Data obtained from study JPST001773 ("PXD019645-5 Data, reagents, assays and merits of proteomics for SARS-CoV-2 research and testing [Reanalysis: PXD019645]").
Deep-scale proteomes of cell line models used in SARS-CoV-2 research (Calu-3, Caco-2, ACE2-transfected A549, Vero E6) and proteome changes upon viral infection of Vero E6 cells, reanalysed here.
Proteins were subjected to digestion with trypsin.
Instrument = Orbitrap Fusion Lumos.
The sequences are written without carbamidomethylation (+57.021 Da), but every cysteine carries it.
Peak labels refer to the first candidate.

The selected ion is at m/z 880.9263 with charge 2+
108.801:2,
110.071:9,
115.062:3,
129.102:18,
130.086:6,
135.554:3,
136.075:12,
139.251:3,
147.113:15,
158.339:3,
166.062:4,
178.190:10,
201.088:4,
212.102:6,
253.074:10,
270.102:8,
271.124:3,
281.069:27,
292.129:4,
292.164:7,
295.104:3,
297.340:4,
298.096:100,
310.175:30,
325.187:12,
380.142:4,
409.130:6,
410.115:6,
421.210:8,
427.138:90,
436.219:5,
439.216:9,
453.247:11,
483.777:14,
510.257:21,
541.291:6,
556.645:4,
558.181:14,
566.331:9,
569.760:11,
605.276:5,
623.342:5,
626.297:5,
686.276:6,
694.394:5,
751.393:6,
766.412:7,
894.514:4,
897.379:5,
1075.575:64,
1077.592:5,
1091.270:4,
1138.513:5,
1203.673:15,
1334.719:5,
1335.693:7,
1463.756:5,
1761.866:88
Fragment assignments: {"147.11": "y1+ +K", "310.18": "y2+ +Y", "439.22": "y3+ +E", "510.26": "y4+ +A", "623.34": "y5+ +I", "751.39": "y7+ +GA", "1075.58": "y10+ +PNL", "1203.67": "y11+ +K", "1334.72": "y12+ +M", "1463.76": "y13+ +E", "298.10": "b2+ +CH", "427.14": "b3+ +E", "558.18": "b4+ +M", "686.28": "b5+ +K", "897.38": "b7+ +PN", "1138.51": "b10+ +LGA", "569.76": "b10++", "626.30": "b11++ +I", "129.10": "y1-H2O+", "130.09": "y1-NH3+", "292.16": "y2-H2O+", "421.21": "y3-H2O+", "409.13": "b3-H2O+", "270.10": "a2+", "201.09": "int AE", "212.10": "int PN", "325.19": "int PNL", "453.25": "int PNLGA", "566.33": "int PNLGAI", "110.07": "H immonium", "136.08": "Y immonium"}
Best candidate: CHEMKPNLGAIAEYK
Conf.: 0.99
Mods: only the fixed ones
Formula: C76H121N21O23S2
Calculated monoisotopic mass: 1759.8386 Da
Observed mass: 1759.838 Da